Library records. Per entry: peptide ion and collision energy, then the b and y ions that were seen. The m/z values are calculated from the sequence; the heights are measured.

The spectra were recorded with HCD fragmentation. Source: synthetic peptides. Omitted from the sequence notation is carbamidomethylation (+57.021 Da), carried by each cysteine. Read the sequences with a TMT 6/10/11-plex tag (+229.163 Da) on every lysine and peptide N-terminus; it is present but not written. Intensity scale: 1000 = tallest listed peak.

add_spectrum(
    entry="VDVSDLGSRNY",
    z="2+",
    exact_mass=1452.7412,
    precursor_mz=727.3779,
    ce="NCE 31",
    masses=[182.081, 296.124, 329.239, 444.266, 452.225, 539.257, 543.334, 579.819, 596.279, 630.366, 636.841, 709.363, 745.393, 824.390, 858.477, 911.422, 915.498, 1002.531, 1010.490, 1125.517],
    heights=[10, 40, 130, 390, 10, 10, 90, 220, 50, 60, 150, 1000, 980, 30, 130, 90, 80, 50, 290, 200],
    label=["y1", "y2", "b1", "b2", "y3", "y4", "b3", "b9++", "y5", "b4", "b10++", "y6", "b5", "y7", "b6", "y8", "b7", "b8", "y9", "y10"]
)

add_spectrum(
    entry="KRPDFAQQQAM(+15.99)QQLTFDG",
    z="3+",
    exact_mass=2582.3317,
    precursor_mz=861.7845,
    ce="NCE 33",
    masses=[191.066, 338.135, 372.268, 439.182, 478.308, 551.842, 552.266, 587.361, 651.390, 715.419, 743.529, 779.449, 814.967, 888.485, 952.514, 955.609, 1016.544, 1073.086, 1123.609],
    heights=[130, 210, 30, 80, 390, 60, 30, 70, 350, 460, 40, 880, 1000, 640, 360, 120, 390, 110, 30],
    label=["y2", "y3", "b2++", "y4", "b4++", "b5++", "y5", "b6++", "b7++", "b8++", "b2", "b9++", "b10++", "b11++", "b12++", "b4", "b13++", "b14++", "b15++"]
)

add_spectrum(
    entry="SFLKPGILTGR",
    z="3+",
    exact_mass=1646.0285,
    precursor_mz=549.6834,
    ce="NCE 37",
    masses=[175.119, 232.140, 317.202, 333.188, 446.272, 464.271, 467.810, 535.848, 544.847, 559.356, 577.355, 592.390, 601.389, 616.378, 657.931, 665.924, 708.455, 713.430, 736.966, 934.613, 1070.688],
    heights=[428, 48, 167, 48, 119, 190, 786, 167, 476, 48, 190, 167, 548, 71, 405, 262, 167, 1000, 333, 48, 48],
    label=["y1", "y2", "b1", "y3", "y4", "b2", "b4++", "y8++", "b6++", "y5", "b3", "y9++", "b7++", "y6", "b8++", "y10++", "b9++", "y7", "b10++", "b4", "y8"]
)

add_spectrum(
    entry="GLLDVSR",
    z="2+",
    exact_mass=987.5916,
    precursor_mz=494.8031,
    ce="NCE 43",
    masses=[175.119, 262.151, 287.192, 361.219, 400.276, 476.246, 513.360, 589.330, 628.387, 702.414, 727.455],
    heights=[660, 110, 210, 850, 370, 60, 190, 40, 1000, 20, 60],
    label=["y1", "y2", "b1", "y3", "b2", "y4", "b3", "y5", "b4", "y6", "b5"]
)

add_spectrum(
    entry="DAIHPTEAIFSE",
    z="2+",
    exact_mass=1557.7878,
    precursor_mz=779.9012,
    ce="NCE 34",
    masses=[148.060, 235.092, 345.197, 382.161, 416.234, 432.742, 497.264, 529.318, 532.782, 589.324, 662.859, 666.377, 993.520, 1064.557, 1177.641],
    heights=[40, 70, 170, 30, 170, 160, 570, 490, 1000, 110, 10, 580, 30, 30, 10],
    label=["y1", "y2", "b1", "y3", "b2", "b6++", "b7++", "b3", "b8++", "b9++", "b10++", "b4", "b7", "b8", "b9"]
)

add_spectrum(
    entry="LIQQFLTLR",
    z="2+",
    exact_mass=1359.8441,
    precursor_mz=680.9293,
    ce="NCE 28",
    masses=[175.119, 288.203, 343.254, 389.251, 456.338, 502.335, 584.397, 649.403, 712.456, 777.462, 859.524, 905.520, 972.608, 1018.604, 1073.656, 1186.740],
    heights=[850, 110, 1000, 140, 590, 90, 220, 180, 310, 160, 210, 370, 240, 540, 210, 150],
    label=["y1", "y2", "b1", "y3", "b2", "y4", "b3", "y5", "b4", "y6", "b5", "y7", "b6", "y8", "b7", "b8"]
)

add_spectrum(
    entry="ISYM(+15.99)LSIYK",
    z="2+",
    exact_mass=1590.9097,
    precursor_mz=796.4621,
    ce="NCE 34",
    masses=[343.254, 376.276, 430.286, 539.339, 593.350, 652.423, 739.455, 852.539],
    heights=[1000, 571, 428, 714, 286, 286, 428, 286],
    label=["b1", "y1", "b2", "y2", "b3", "y3", "y4", "y5"]
)

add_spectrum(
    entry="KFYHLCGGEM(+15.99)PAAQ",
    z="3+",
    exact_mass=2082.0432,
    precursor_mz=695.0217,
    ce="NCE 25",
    masses=[147.076, 218.114, 289.151, 386.203, 449.284, 517.813, 574.355, 654.370, 682.881],
    heights=[1000, 826, 43, 565, 43, 391, 391, 435, 217],
    label=["y1", "y2", "y3", "y4", "b3++", "b4++", "b5++", "b6++", "b7++"]
)

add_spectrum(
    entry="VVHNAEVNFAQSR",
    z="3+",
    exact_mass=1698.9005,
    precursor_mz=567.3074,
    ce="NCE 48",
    masses=[175.119, 262.151, 283.187, 329.239, 340.208, 375.727, 390.210, 428.307, 440.248, 461.247, 565.366, 608.315, 679.409, 722.358, 821.426, 950.469, 1021.506],
    heights=[130, 50, 380, 640, 430, 110, 40, 1000, 30, 80, 230, 60, 20, 80, 50, 30, 20],
    label=["y1", "y2", "b3++", "b1", "b4++", "b5++", "y3", "b2", "b6++", "y4", "b3", "y5", "b4", "y6", "y7", "y8", "y9"]
)